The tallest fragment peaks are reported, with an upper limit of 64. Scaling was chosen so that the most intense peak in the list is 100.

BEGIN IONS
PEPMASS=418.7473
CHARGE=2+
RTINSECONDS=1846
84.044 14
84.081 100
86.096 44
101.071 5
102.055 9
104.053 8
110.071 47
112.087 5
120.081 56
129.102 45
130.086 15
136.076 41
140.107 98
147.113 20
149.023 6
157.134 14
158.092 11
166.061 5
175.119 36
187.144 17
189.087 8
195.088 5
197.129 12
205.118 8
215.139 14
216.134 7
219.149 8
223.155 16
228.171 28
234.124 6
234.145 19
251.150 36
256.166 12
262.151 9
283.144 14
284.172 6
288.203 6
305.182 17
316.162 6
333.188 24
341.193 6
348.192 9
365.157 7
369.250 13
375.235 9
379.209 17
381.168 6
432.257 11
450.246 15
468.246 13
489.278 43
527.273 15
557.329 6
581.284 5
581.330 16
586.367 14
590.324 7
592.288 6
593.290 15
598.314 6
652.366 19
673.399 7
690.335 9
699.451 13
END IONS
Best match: K(prop)ALYASK, probability 90%
Elemental formula: C39H65N9O11
Calculated mass: 835.4804 Da
Mass error: -0.4 ppm
Share of listed intensity explained: 38%
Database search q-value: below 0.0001
Measured neutral mass: 835.480 Da
Stretches of unproven order: none
What each peak is:
84.08: Imm-K-NH3
86.10: Imm-L/I
129.10: y1-H2O
130.09: y1-NH3
136.08: Imm-Y
147.11: y1
157.13: a1
216.13: y2-H2O
228.17: a2
234.15: y2
256.17: b2
305.18: y3
348.19: internal ALY
369.25: b3
468.25: y4
581.33: y5
652.37: y6

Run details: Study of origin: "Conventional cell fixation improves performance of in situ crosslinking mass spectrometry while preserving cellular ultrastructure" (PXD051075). The study covers Escherichia coli and Homo sapiens. The sample: strain: A549; material: cells; treatment: 4% formaldehyde fixation; dose: 1 mM labeling reagent; time: 30 min labeling; medium: Ham's F-12K with 10% FBS. enzyme=trypsin. Which instrument and fragmentation? Orbitrap Eclipse and HCD.